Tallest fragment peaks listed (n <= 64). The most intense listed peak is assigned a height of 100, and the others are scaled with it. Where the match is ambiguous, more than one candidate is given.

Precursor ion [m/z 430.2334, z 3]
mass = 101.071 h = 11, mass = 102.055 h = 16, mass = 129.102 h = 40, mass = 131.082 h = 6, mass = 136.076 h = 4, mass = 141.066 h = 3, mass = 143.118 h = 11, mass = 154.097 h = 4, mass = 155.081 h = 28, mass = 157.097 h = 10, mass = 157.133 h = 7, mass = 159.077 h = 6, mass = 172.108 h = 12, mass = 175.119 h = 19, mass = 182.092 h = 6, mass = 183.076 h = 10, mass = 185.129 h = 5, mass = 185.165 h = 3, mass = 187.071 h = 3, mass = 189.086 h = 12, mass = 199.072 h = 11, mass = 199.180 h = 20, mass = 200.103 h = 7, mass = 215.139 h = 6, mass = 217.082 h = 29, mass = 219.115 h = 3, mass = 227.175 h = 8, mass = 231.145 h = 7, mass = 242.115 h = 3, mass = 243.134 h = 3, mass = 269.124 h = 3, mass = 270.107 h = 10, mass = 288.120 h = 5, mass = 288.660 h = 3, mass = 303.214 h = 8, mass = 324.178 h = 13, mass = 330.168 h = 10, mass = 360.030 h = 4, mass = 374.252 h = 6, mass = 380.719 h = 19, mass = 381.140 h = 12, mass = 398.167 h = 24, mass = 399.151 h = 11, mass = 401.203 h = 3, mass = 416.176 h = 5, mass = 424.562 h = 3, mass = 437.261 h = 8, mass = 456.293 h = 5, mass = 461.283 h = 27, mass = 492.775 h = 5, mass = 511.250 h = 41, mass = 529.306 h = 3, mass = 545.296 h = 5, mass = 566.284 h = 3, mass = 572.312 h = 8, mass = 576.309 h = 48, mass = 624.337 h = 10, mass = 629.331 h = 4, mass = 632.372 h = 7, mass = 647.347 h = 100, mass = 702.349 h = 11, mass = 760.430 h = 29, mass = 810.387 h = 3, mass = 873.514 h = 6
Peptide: QASEIIADSAKR
Assignment confidence: very high
Close rivals: -
Elemental formula: C53H93N17O20
Share of listed intensity explained: 79%
Bond coverage: 9 of 11
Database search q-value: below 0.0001
Measured neutral mass: 1287.678 Da
Order not fixed by the main ion series: Q1-A2, S3-E4
Marked peaks: 101.071 (a1), 102.055 (immonium E), 131.082 (internal AS-CO), 141.066 (internal AS-H2O), 157.133 (internal IA-CO), 159.077 (internal AS), 172.108 (a2), 175.119 (y1), 182.092 (b2-H2O), 183.076 (b2-NH3), 185.129 (internal IA), 187.071 (internal AD), 189.086 (internal SE-CO), 199.072 (internal SE-H2O), 199.180 (internal II-CO), 200.103 (b2), 215.139 (internal EI-CO), 217.082 (internal SE), 227.175 (internal II), 231.145 (y4^2+), 243.134 (internal EI), 269.124 (b3-H2O), 270.107 (b3-NH3), 288.120 (internal ASE), 288.660 (y5^2+), 303.214 (y2), 324.178 (y6^2+), 330.168 (internal SEI), 374.252 (y3), 380.719 (y7^2+), 398.167 (b4-H2O), 399.151 (b4-NH3), 401.203 (internal ASEI), 416.176 (b4), 424.562 (precursor-NH3^3+), 437.261 (y8^2+), 461.283 (y4), 492.775 (y9-H2O^2+), 511.250 (b5-H2O), 545.296 (y10^2+), 576.309 (y5), 624.337 (b6-H2O), 629.331 (y6-H2O), 647.347 (y6), 760.430 (y7), 873.514 (y8)

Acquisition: The proteins had been digested by trypsin. Spectra were recorded on Orbitrap Exploris 480 using HCD fragmentation.